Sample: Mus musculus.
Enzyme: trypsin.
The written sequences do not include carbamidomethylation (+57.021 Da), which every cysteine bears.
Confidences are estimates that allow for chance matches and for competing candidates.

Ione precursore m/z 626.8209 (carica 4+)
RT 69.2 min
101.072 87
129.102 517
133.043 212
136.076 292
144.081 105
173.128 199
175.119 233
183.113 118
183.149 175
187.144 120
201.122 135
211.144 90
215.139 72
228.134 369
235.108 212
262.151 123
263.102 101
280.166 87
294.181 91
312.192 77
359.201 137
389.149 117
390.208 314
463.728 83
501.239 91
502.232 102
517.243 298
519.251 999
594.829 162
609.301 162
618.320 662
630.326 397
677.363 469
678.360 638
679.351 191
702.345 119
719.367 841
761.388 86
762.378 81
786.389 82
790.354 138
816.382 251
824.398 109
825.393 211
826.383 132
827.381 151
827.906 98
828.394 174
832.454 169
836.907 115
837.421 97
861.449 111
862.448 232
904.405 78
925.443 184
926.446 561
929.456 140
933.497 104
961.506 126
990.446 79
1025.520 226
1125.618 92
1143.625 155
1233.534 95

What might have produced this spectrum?
1. KCEVLCNQSNKPITLTVEQSR | 0.99

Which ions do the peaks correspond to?
imm(Q) = 101.072; imm(C(cam)) = 133.043; internal TV-28 = 173.128; y1 = 175.119; internal TV-18 = 183.113; internal PI-28 = 183.149; internal IT-28 = 187.144; internal TV = 201.122; internal PI = 211.144; internal IT = 215.139; y2 = 262.151; internal PIT-18 = 294.181; internal PIT = 312.192; internal CEV = 389.149; y3 = 390.208; y4-18 = 501.239; y4-17 = 502.232; b4 = 517.243; y4 = 519.251; y5 = 618.320; b5 = 630.326; y6-17 = 702.345; y6 = 719.367; b13^2 = 786.389; b6 = 790.354; b14-18^2 = 827.906; b14-17^2 = 828.394; y7 = 832.454; b14^2 = 836.907; b7 = 904.405; y16-17^2 = 929.456; y8 = 933.497; y10-18 = 1125.618; y10 = 1143.625; b10 = 1233.534